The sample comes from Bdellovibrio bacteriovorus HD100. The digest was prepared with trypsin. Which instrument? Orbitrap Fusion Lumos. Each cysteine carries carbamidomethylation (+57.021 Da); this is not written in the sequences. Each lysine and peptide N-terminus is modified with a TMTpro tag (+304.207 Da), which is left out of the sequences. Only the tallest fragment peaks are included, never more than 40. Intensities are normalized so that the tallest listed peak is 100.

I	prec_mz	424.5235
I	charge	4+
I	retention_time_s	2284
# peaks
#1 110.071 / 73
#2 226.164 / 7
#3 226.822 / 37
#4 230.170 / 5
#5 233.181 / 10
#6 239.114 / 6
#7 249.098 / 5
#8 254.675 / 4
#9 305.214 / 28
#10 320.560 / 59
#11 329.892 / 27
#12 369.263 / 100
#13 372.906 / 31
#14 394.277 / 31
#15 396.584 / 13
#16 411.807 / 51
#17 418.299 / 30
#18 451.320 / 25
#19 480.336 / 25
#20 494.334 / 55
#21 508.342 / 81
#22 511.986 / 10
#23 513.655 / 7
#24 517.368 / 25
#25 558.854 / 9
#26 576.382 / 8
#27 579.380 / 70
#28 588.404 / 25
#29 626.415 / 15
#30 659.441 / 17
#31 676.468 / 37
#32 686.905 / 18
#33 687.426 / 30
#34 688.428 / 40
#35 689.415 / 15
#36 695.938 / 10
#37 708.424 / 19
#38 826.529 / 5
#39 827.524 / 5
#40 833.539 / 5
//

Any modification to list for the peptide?
No.

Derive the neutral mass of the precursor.
Multiplying (m/z − 1.00728) by 4 gives a neutral mass of 1694.065 Da.

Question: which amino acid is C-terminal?
The residue is lysine (K).

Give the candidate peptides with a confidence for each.
KLHEAGK - 98%

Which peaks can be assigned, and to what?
{"y1": 451.320, "y1++": 226.164, "y2": 508.342, "y2++": 254.675, "y3": 579.380, "y4": 708.424, "b1++": 369.263, "b3++": 494.334, "b3+++": 329.892, "b4++": 558.854, "b4+++": 372.906, "b5+++": 396.584, "imm H": 110.071, "intact tag": 305.214}